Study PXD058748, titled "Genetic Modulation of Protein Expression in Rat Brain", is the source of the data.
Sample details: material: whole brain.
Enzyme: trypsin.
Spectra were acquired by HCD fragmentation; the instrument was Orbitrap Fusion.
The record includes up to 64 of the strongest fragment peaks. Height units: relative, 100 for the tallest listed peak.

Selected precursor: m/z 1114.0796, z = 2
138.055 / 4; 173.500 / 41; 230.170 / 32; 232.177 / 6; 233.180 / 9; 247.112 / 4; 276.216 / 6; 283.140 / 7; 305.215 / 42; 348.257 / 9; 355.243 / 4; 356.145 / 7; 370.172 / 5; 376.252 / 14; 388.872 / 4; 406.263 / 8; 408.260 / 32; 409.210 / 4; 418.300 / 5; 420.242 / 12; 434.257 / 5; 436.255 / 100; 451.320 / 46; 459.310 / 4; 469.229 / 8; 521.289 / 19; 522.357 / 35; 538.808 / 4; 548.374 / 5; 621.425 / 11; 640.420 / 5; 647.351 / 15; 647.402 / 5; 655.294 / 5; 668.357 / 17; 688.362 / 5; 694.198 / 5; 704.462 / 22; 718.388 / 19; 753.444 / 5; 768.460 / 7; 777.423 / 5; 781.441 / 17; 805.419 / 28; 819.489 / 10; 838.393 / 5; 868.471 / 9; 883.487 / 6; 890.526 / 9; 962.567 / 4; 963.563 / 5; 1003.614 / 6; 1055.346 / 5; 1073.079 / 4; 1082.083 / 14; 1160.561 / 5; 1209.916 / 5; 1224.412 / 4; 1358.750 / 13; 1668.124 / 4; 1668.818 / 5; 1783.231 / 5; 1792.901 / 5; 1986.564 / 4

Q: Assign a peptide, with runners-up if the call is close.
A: (tmtpro)-MPNASPEELADM(ox)VAK(tmtpro) (prob. 99%)

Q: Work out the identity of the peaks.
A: int(PNA) = 283.140, cleaved tag = 305.215, int(PEE) = 356.145, int(PNAS) = 370.172, a1 = 408.260, b1 = 436.255, y1 = 451.320, int(PEEL) = 469.229, y2 = 522.357, y3 = 621.425, b3 = 647.351, int(PEELAD) = 655.294, y4-CH4SO = 704.462, b4 = 718.388, y4 = 768.460, a5 = 777.423, b5 = 805.419, y5-CH4SO = 819.489, y5 = 883.487, y6-CH4SO = 890.526, y7-CH4SO = 1003.614, p-CH4SO 2+ = 1082.083, b8 = 1160.561, y10-CH4SO = 1358.750